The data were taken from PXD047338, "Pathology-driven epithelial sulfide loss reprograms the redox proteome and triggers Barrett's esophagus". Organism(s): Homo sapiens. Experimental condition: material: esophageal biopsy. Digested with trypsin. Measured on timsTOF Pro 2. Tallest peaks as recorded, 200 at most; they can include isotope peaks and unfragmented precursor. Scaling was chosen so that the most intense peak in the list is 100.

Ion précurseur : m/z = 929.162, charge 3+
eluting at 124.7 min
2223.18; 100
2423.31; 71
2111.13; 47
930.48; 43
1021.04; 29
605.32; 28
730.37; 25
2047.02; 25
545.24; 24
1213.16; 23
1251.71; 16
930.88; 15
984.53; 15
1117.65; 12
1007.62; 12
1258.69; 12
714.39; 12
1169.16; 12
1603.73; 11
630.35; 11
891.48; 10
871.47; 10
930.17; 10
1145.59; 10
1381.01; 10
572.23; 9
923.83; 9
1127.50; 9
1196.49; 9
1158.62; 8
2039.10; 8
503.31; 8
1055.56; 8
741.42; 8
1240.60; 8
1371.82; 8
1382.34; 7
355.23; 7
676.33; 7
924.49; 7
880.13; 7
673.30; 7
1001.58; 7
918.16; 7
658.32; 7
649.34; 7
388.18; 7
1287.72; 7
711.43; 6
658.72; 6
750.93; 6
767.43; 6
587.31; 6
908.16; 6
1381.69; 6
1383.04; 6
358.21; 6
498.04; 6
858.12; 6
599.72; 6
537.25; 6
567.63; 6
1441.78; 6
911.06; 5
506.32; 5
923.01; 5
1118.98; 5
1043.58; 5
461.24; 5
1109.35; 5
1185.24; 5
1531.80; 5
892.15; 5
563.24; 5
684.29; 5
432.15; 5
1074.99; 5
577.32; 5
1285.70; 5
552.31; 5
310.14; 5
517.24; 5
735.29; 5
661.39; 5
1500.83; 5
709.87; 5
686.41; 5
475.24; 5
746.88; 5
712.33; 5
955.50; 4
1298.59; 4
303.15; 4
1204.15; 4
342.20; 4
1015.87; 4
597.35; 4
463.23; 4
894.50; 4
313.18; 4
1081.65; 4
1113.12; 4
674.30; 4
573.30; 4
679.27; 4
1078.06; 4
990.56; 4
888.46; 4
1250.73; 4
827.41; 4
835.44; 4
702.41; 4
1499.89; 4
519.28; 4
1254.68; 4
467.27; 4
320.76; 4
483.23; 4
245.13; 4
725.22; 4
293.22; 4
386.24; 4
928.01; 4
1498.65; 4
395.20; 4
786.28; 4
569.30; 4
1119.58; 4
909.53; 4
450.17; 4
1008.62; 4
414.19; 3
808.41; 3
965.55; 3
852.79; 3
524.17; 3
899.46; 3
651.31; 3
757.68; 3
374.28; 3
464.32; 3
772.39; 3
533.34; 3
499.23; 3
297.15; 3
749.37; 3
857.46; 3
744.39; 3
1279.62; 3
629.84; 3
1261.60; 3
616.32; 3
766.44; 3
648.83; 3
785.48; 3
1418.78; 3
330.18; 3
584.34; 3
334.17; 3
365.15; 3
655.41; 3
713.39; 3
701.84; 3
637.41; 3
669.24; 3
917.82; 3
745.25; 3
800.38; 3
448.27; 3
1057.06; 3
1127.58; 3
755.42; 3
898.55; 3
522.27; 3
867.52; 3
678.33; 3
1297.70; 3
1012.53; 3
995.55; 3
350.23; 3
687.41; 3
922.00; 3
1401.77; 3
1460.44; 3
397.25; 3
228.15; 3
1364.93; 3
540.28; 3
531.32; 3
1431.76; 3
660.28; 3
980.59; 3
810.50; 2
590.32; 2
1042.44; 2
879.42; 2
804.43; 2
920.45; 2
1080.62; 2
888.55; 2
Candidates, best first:
1. NTM[+15.9949]SLLAANNLLAGLRGEPM[+15.9949]PSELKL (prob. 90%)
PTMs: oxidation on M3 and oxidation on M20 | Formula: C119H205N33O39S2 | Calculated monoisotopic mass: 2784.4514 Da | Explained intensity: 20% | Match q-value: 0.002 | Protein match: Glyoxylate reductase/hydroxypyruvate reductase (GRHPR, Q9UBQ7) | Measured neutral mass: 2784.464 Da
Annotated peaks: y21 2223.18; y23 2423.31; b5-H2O 545.24; y18²⁺ 984.53; y19 2039.10; y20²⁺ 1055.56; b6 676.33; b6-H2O 658.32; b5 563.24; b4-H2O 432.15; y24²⁺ 1285.70; y6 686.41; b16²⁺ 835.44; b4 450.17; b8-H2O 800.38; y6 M+1 687.41